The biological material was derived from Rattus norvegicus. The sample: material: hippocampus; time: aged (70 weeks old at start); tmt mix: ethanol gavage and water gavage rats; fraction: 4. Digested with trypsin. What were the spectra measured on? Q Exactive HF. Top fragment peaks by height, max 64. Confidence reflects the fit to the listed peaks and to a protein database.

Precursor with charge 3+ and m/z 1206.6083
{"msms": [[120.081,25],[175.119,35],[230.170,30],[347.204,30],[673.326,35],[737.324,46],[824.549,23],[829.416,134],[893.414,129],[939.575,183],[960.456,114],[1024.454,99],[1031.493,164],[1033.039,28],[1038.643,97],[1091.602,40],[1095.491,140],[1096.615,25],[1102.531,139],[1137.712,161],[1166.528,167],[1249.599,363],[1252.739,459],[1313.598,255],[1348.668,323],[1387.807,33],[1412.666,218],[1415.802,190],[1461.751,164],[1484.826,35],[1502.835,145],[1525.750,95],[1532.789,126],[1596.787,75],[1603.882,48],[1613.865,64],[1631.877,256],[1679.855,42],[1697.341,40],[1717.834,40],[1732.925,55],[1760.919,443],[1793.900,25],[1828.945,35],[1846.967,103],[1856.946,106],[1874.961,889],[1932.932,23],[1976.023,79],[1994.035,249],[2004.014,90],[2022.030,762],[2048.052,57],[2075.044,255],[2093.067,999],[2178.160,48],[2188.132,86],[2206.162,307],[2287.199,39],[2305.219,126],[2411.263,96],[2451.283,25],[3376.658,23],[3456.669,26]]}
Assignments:
120.081: immonium F
175.119: y(1)
347.204: y(3)
673.326: y(6)-CH4SO
737.324: y(6)
824.549: b(2)
829.416: y(8)-CH4SO
893.414: y(8)
939.575: b(3)
960.456: y(9)-CH4SO
1024.454: y(9)
1031.493: y(10)-CH4SO
1038.643: b(4)
1095.491: y(10)
1102.531: y(11)-CH4SO
1137.712: b(5)
1166.528: y(11)
1249.599: y(12)-CH4SO
1252.739: b(6)
1313.598: y(12)
1348.668: y(13)-CH4SO
1387.807: a(7)
1412.666: y(13)
1415.802: b(7)
1461.751: y(14)-CH4SO
1484.826: b(8)-H2O
1502.835: b(8)
1525.750: y(14)
1532.789: y(15)-CH4SO
1596.787: y(15)
1603.882: a(9)
1613.865: b(9)-H2O
1631.877: b(9)
1679.855: y(16)-CH4SO
1732.925: a(10)
1760.919: b(10)
1793.900: y(17)-CH4SO
1846.967: a(11)
1856.946: b(11)-H2O
1874.961: b(11)
1994.035: a(12)
2004.014: b(12)-H2O
2022.030: b(12)
2075.044: b(13)-H2O
2093.067: b(13)
2178.160: a(14)
2188.132: b(14)-H2O
2206.162: b(14)
2287.199: b(15)-H2O
2305.219: b(15)
Assignment: [TMTpro]-SK[TMTpro]DVVDYSEENFAIVFAAMGVNM[Oxidation]ETAR [near certain]
Mods: a TMTpro tag on the N-terminus, a TMTpro tag on K2 and oxidation on M23 | Molecular formula: C146[13C]14H251N35[15N]4O51S2 | Error: -0.2 ppm | Explained intensity: 94% | Backbone bonds with an ion: 21 of 26 | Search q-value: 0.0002 | From protein: V-type proton ATPase subunit B, brain isoform (Atp6v1b2, P62815)